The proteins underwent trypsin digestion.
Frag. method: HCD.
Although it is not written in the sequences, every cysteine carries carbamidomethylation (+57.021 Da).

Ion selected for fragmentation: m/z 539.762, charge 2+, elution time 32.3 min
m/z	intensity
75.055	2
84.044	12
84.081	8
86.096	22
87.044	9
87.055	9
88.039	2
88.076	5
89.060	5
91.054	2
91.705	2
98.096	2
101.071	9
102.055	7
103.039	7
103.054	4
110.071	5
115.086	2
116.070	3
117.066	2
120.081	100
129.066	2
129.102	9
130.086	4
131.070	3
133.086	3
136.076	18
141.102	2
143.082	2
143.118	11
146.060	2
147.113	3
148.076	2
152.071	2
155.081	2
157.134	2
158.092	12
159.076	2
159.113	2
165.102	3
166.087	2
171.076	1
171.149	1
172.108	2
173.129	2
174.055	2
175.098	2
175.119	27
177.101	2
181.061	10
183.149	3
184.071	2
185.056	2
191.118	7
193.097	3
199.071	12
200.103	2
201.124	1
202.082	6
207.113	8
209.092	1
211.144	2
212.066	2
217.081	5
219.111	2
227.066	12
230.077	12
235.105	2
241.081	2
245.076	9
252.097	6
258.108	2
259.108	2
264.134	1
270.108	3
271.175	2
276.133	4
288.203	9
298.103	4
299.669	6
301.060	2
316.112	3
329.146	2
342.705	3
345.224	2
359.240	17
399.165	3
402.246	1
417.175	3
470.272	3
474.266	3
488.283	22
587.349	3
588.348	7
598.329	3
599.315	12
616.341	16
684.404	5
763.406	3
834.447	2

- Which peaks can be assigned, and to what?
  y1 +R 175.119 | y2 +I 288.203 | y3 +A 359.240 | y4 +E 488.283 | y5 +Q 616.341 | y6 +F 763.406 | y7 +A 834.447 | b2 +ED 245.076 | b3 +A 316.112 | y1-NH3 158.092 | y2-NH3 271.175 | y4-H2O 470.272 | y5-H2O 598.329 | y5-NH3 599.315 | y5-H2O^2 299.669 | b2-H2O 227.066 | b3-H2O 298.103 | a1 102.055 | a2 217.081 | internal-AF-CO 191.118 | internal-AF 219.111 | internal-QE 258.108 | internal-FQ 276.133 | internal-QEA 329.146 | immonium E-H2O 84.044 | immonium L/I 86.096 | immonium D 88.039 | immonium Q 101.071 | immonium F 120.081

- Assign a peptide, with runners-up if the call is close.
  EDAFQEAIR
Match confidence: 99%
Close rivals: none in contention